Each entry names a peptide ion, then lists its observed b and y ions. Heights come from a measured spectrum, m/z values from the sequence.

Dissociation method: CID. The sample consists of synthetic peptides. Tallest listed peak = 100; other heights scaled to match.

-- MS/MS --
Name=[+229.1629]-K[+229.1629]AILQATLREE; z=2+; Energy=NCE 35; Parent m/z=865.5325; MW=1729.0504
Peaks
    423.7194 : 2 = y(7)^2+
    433.2041 : 4 = y(3)
    506.8496 : 24 = b(5)^2+
    536.8035 : 2 = y(9)^2+
    542.3682 : 21 = b(6)^2+
    546.2882 : 5 = y(4)
    572.3220 : 3 = y(10)^2+
    587.4281 : 51 = b(1)
    592.8920 : 30 = b(7)^2+
    647.3359 : 7 = y(5)
    649.4340 : 11 = b(8)^2+
    658.4652 : 30 = b(2)
    718.3730 : 19 = y(6)
    727.4846 : 75 = b(9)^2+
    771.5493 : 33 = b(3)
    792.0059 : 100 = b(10)^2+
    846.4316 : 17 = y(7)
    884.6334 : 15 = b(4)
    959.5156 : 27 = y(8)
    1012.6919 : 27 = b(5)
    1072.5997 : 22 = y(9)
    1083.7290 : 22 = b(6)
    1143.6368 : 54 = y(10)
    1184.7767 : 10 = b(7)
    1297.8608 : 7 = b(8)

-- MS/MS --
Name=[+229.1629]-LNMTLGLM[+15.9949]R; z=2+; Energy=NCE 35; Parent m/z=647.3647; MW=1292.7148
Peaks
    343.2543 : 67 = b(1)
    457.2972 : 33 = b(2)
    588.3377 : 33 = b(3)
    689.3854 : 67 = b(4)
    802.4694 : 67 = b(5)
    859.4909 : 100 = b(6)
    951.4750 : 67 = y(8)
    972.5750 : 100 = b(7)
    1119.6104 : 33 = b(8)

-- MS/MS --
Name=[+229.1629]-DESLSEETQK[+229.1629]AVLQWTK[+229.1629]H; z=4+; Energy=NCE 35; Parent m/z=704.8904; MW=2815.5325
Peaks
    307.6948 : 2 = y(3)^2+
    345.1971 : 4 = b(1)
    400.7345 : 5 = y(4)^2+
    474.2397 : 2 = b(2)
    513.3347 : 12 = y(2)
    521.3058 : 4 = y(6)^2+
    523.6608 : 2 = y(9)^3+
    561.2718 : 4 = b(3)
    566.3469 : 1 = y(10)^3+
    570.8400 : 2 = y(7)^2+
    600.0295 : 4 = y(11)^3+
    606.3585 : 2 = y(8)^2+
    614.3823 : 17 = y(3)
    643.0437 : 5 = y(12)^3+
    674.3558 : 13 = b(4)
    686.0579 : 13 = y(13)^3+
    715.0686 : 1 = y(14)^3+
    752.7632 : 1 = y(15)^3+
    761.3879 : 6 = b(5)
    781.7739 : 2 = y(16)^3+
    784.9875 : 5 = y(9)^2+
    800.4617 : 17 = y(4)
    803.4222 : 13 = b(10)^2+
    824.7881 : 3 = y(17)^3+
    838.9408 : 28 = b(11)^2+
    849.0168 : 2 = y(10)^2+
    888.4750 : 100 = b(12)^2+
    890.4305 : 11 = b(6)
    899.5406 : 3 = y(11)^2+
    928.5202 : 7 = y(5)
    945.0170 : 20 = b(13)^2+
    1009.0463 : 25 = b(14)^2+
    1019.4730 : 6 = b(7)
    1028.5833 : 1 = y(13)^2+
    1041.6042 : 6 = y(6)
    1102.0859 : 2 = b(15)^2+
    1120.5208 : 1 = b(8)
    1140.6727 : 2 = y(7)
    1152.6099 : 2 = b(16)^2+

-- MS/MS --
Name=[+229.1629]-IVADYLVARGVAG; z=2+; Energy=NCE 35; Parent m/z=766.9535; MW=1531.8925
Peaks
    315.1901 : 11 = y(7)^2+
    343.2543 : 23 = b(1)
    442.3227 : 16 = b(2)
    459.2674 : 2 = y(5)
    513.3598 : 9 = b(3)
    530.3045 : 7 = y(6)
    615.8740 : 26 = b(9)^2+
    628.3867 : 82 = b(4)
    629.3729 : 23 = y(7)
    644.3848 : 7 = b(10)^2+
    693.9189 : 28 = b(11)^2+
    729.4375 : 23 = b(12)^2+
    742.4570 : 7 = y(8)
    791.4501 : 15 = b(5)
    904.5341 : 20 = b(6)
    905.5203 : 100 = y(9)
    1003.6025 : 15 = b(7)
    1020.5472 : 14 = y(10)
    1074.6396 : 7 = b(8)
    1091.5844 : 26 = y(11)
    1190.6528 : 41 = y(12)

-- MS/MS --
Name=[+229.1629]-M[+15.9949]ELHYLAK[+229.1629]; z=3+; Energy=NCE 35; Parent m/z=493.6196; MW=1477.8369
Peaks
    362.2338 : 5 = y(4)^2+
    376.2757 : 21 = y(1)
    377.2056 : 7 = b(1)
    378.6992 : 100 = b(4)^2+
    430.7632 : 10 = y(5)^2+
    447.3128 : 92 = y(2)
    460.2309 : 90 = b(5)^2+
    487.3052 : 37 = y(6)^2+
    506.2482 : 20 = b(2)
    516.7729 : 31 = b(6)^2+
    552.2915 : 12 = b(7)^2+
    560.3969 : 60 = y(3)
    619.3323 : 16 = b(3)
    723.4603 : 30 = y(4)
    756.3912 : 13 = b(4)

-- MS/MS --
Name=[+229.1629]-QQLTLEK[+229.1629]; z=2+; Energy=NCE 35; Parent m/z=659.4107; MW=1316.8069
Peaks
    358.2288 : 50 = b(1)
    376.2757 : 100 = y(1)
    416.7707 : 11 = y(5)^2+
    486.2874 : 68 = b(2)
    505.3183 : 50 = y(2)
    599.3714 : 82 = b(3)
    618.4024 : 56 = y(3)
    700.4191 : 38 = b(4)
    719.4501 : 82 = y(4)
    813.5032 : 32 = b(5)
    832.5341 : 58 = y(5)
    942.5458 : 79 = b(6)
    960.5927 : 92 = y(6)

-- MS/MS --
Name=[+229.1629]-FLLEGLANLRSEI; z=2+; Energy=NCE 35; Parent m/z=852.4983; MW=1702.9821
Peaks
    377.2386 : 29 = b(1)
    458.2665 : 2 = y(8)^2+
    490.3227 : 42 = b(2)
    504.2776 : 7 = y(4)
    603.4067 : 44 = b(3)
    617.3617 : 9 = y(5)
    678.9137 : 44 = b(10)^2+
    722.4297 : 13 = b(11)^2+
    731.4046 : 22 = y(6)
    732.4493 : 80 = b(4)
    786.9510 : 100 = b(12)^2+
    789.4708 : 20 = b(5)
    802.4418 : 31 = y(7)
    902.5549 : 25 = b(6)
    915.5258 : 7 = y(8)
    972.5472 : 85 = y(9)
    973.5920 : 49 = b(7)
    1087.6349 : 16 = b(8)
    1101.5898 : 47 = y(10)
    1200.7190 : 13 = b(9)
    1214.6740 : 47 = y(11)
    1327.7579 : 36 = y(12)

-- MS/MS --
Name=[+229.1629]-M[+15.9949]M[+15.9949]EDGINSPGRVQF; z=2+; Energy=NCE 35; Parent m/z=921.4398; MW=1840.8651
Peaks
    703.3886 : 12 = y(6)
    768.3105 : 38 = b(4)
    838.9003 : 12 = b(13)^2+
    1074.5691 : 100 = y(10)

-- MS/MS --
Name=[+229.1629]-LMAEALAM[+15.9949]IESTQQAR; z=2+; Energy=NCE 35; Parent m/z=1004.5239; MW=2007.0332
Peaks
    343.2543 : 14 = b(1)
    474.2948 : 29 = b(2)
    502.2732 : 14 = y(4)
    545.3318 : 29 = b(3)
    603.3209 : 14 = y(5)
    674.3745 : 71 = b(4)
    690.3529 : 71 = y(6)
    745.4116 : 71 = b(5)
    819.3955 : 57 = y(7)
    858.4957 : 100 = b(6)
    929.5328 : 86 = b(7)
    932.4796 : 43 = y(8)
    1076.5681 : 29 = b(8)
    1079.5150 : 29 = y(9)
    1150.5521 : 43 = y(10)
    1189.6522 : 14 = b(9)
    1263.6361 : 29 = y(11)
    1318.6948 : 43 = b(10)
    1334.6732 : 29 = y(12)
    1463.7158 : 14 = y(13)
    1534.7529 : 14 = y(14)
    1665.7935 : 14 = y(15)

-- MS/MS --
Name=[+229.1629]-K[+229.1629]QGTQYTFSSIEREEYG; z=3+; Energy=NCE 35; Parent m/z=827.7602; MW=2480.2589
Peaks
    294.2177 : 7 = b(1)^2+
    358.2470 : 9 = b(2)^2+
    386.7577 : 9 = b(3)^2+
    437.2816 : 19 = b(4)^2+
    501.3109 : 100 = b(5)^2+
    582.8425 : 58 = b(6)^2+
    587.4281 : 21 = b(1)
    608.7776 : 2 = y(10)^2+
    633.3663 : 77 = b(7)^2+
    653.2889 : 56 = y(5)
    659.3015 : 5 = y(11)^2+
    706.9006 : 40 = b(8)^2+
    715.4867 : 12 = b(2)
    740.8332 : 26 = y(12)^2+
    750.4166 : 56 = b(9)^2+
    772.5081 : 16 = b(3)
    782.3315 : 44 = y(6)
    793.9326 : 70 = b(10)^2+
    804.8625 : 9 = y(13)^2+
    850.4746 : 16 = b(11)^2+
    855.3863 : 5 = y(14)^2+
    873.5558 : 12 = b(4)
    883.8970 : 2 = y(15)^2+
    895.4156 : 23 = y(7)
    914.9959 : 35 = b(12)^2+
    947.9263 : 5 = y(16)^2+
    982.4476 : 49 = y(8)
    993.0464 : 14 = b(13)^2+
    1001.6144 : 14 = b(5)
    1057.5677 : 12 = b(14)^2+
    1069.4796 : 72 = y(9)
    1122.0891 : 33 = b(15)^2+
    1164.6777 : 91 = b(6)
    1216.5481 : 49 = y(10)
    1265.7255 : 5 = b(7)
    1317.5957 : 40 = y(11)
    1480.6591 : 23 = y(12)
    1499.8258 : 7 = b(9)
    1608.7177 : 5 = y(13)
    1709.7654 : 2 = y(14)
    1766.7867 : 2 = y(15)

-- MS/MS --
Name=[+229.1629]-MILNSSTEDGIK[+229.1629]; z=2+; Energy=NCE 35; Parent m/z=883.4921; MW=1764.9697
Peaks
    361.2107 : 19 = b(1)
    376.2757 : 38 = y(1)
    446.2529 : 6 = y(6)^2+
    474.2948 : 26 = b(2)
    489.3598 : 7 = y(2)
    546.3813 : 100 = y(3)
    587.3788 : 19 = b(3)
    646.8484 : 1 = y(10)^2+
    661.4082 : 13 = y(4)
    701.4218 : 16 = b(4)
    703.3904 : 1 = y(11)^2+
    788.4538 : 16 = b(5)
    790.4508 : 5 = y(5)
    891.4985 : 5 = y(6)
    976.5335 : 4 = b(7)
    978.5305 : 13 = y(7)
    1065.5625 : 16 = y(8)
    1105.5760 : 12 = b(8)
    1179.6055 : 23 = y(9)
    1220.6030 : 88 = b(9)
    1277.6245 : 11 = b(10)
    1292.6896 : 24 = y(10)
    1390.7085 : 23 = b(11)
    1405.7736 : 15 = y(11)

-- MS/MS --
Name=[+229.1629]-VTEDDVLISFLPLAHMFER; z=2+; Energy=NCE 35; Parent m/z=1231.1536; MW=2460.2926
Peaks
    430.2863 : 3 = b(2)
    451.2299 : 1 = y(3)
    557.2973 : 2 = y(9)^2+
    559.3289 : 8 = b(3)
    582.2704 : 6 = y(4)
    630.8315 : 2 = y(10)^2+
    674.3558 : 47 = b(4)
    719.3293 : 12 = y(5)
    789.3828 : 84 = b(5)
    790.3665 : 34 = y(6)
    888.4512 : 41 = b(6)
    894.4793 : 2 = y(15)^2+
    903.4506 : 3 = y(7)
    940.5220 : 7 = b(15)^2+
    951.9927 : 1 = y(16)^2+
    1000.5033 : 83 = y(8)
    1001.5353 : 100 = b(7)
    1006.0422 : 6 = b(16)^2+
    1016.5140 : 2 = y(17)^2+
    1079.5764 : 2 = b(17)^2+
    1113.5874 : 28 = y(9)
    1114.6193 : 69 = b(8)
    1144.0978 : 6 = b(18)^2+
    1201.6514 : 31 = b(9)
    1260.6558 : 20 = y(10)
    1347.6877 : 75 = y(11)
    1348.7197 : 70 = b(10)
    1460.7719 : 35 = y(12)
    1461.8038 : 73 = b(11)
    1558.8566 : 7 = b(12)
    1573.8560 : 31 = y(13)
    1671.9407 : 5 = b(13)
    1672.9243 : 49 = y(14)
    1742.9778 : 6 = b(14)
    1787.9513 : 32 = y(15)
    1880.0366 : 3 = b(15)
    1902.9783 : 6 = y(16)

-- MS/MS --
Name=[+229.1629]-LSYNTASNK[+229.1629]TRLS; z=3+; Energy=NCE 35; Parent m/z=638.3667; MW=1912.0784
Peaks
    343.2543 : 6 = b(1)
    417.2740 : 2 = y(5)^2+
    430.2863 : 4 = b(2)
    474.2954 : 6 = y(6)^2+
    476.2827 : 3 = y(4)
    517.8114 : 4 = y(7)^2+
    553.3300 : 3 = y(8)^2+
    593.3496 : 6 = b(3)
    603.8538 : 21 = y(9)^2+
    660.8753 : 4 = y(10)^2+
    707.3926 : 8 = b(4)
    719.4088 : 13 = b(9)^2+
    742.4069 : 9 = y(11)^2+
    769.9326 : 9 = b(10)^2+
    785.9230 : 35 = y(12)^2+
    808.4402 : 5 = b(5)
    833.5406 : 3 = y(5)
    847.9832 : 3 = b(11)^2+
    879.4774 : 100 = b(6)
    947.5836 : 1 = y(6)
    966.5094 : 1 = b(7)
    1034.6156 : 3 = y(7)
    1105.6527 : 1 = y(8)

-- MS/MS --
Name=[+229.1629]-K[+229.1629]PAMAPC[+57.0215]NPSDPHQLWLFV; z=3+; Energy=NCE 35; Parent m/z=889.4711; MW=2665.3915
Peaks
    443.7829 : 1 = b(4)^2+
    479.3014 : 3 = b(5)^2+
    587.4281 : 2 = b(1)
    621.3193 : 2 = y(10)^2+
    664.8646 : 9 = b(8)^2+
    713.3910 : 1 = b(9)^2+
    755.5180 : 2 = b(3)
    756.9070 : 2 = b(10)^2+
    805.4607 : 3 = y(6)
    806.8824 : 1 = y(13)^2+
    814.4205 : 100 = b(11)^2+
    855.4089 : 3 = y(14)^2+
    931.4763 : 4 = b(13)^2+
    957.5956 : 5 = b(5)
    995.5056 : 4 = b(14)^2+
    1039.5724 : 15 = y(8)
    1040.4926 : 8 = y(18)^2+
    1052.0476 : 4 = b(15)^2+
    1145.0873 : 1 = b(16)^2+
    1201.6293 : 4 = b(17)^2+
    1338.6841 : 1 = y(11)